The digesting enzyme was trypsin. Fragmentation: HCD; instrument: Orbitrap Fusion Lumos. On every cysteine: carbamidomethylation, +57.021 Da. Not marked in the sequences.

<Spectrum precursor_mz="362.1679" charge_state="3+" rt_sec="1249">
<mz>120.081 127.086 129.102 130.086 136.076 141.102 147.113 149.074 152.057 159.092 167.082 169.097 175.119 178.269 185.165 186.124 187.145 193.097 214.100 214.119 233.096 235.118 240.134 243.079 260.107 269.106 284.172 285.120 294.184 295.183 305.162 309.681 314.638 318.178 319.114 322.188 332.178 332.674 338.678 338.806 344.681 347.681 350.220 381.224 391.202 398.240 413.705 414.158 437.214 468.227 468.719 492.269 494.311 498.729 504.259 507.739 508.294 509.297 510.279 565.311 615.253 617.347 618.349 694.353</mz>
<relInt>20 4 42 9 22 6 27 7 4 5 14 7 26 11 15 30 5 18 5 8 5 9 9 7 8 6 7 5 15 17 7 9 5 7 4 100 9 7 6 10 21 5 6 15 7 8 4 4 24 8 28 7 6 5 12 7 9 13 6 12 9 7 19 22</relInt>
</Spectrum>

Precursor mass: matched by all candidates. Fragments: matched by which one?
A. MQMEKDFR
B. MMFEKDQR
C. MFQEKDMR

Candidate A, MQMEKDFR.

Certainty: confident, 99%
Assignments: y2 = 322.188; y7-NH3(2+) = 468.719; y1 = 175.119; y3 = 437.214; y5 = 694.353; imm. F = 120.081; y4 = 565.311; y7-H2O(2+) = 468.227; b2 = 260.107; b2-NH3 = 243.079; y2-NH3 = 305.162; y5-H2O(2+) = 338.678; y5(2+) = 347.681